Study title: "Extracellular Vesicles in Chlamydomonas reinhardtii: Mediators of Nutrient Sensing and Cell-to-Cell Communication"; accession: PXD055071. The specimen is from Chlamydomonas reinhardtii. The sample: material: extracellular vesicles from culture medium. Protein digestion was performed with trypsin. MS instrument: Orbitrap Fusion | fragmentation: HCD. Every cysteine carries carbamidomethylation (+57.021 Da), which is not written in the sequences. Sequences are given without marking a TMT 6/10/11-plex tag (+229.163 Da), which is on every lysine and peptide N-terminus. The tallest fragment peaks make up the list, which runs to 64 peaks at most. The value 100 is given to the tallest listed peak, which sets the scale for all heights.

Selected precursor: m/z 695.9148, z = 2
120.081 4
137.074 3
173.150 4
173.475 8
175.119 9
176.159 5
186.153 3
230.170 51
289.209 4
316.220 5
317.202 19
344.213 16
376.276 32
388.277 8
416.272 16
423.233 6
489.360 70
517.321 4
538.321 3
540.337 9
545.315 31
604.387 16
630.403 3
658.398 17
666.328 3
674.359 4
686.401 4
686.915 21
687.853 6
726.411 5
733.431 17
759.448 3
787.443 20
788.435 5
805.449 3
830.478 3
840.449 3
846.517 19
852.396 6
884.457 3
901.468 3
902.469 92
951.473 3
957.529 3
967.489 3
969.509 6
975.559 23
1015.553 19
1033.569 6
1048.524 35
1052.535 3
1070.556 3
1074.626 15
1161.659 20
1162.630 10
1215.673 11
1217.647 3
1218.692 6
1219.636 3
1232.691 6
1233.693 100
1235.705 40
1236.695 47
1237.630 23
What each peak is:
376.276 → y1 +K
489.360 → y2 +I
604.387 → y3 +D
733.431 → y4 +E
846.517 → y5 +L
975.559 → y6 +E
1074.626 → y7 +V
317.202 → b1 +S
416.272 → b2 +V
545.315 → b3 +E
658.398 → b4 +L
787.443 → b5 +E
902.469 → b6 +D
1015.553 → b7 +I
884.457 → b6-H2O
289.209 → a1
388.277 → a2
517.321 → a3
630.403 → a4
759.448 → a5
686.915 → prec-H2O 2+
230.170 → tag ion
Best candidate: SVELEDIK
Assignment confidence: 99%
Competing matches: none close
PTMs: only the fixed ones
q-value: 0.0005
Species: Chlamydomonas reinhardtii
Measured neutral mass: 1389.815 Da
Probable co-eluting peptide: NPVWNETFR/2 at m/z 696.37, with y1 175.119, y3 423.233, b3 540.337, b4 726.411, y6 852.396, y7 951.473, y8 1048.524, b7 1070.556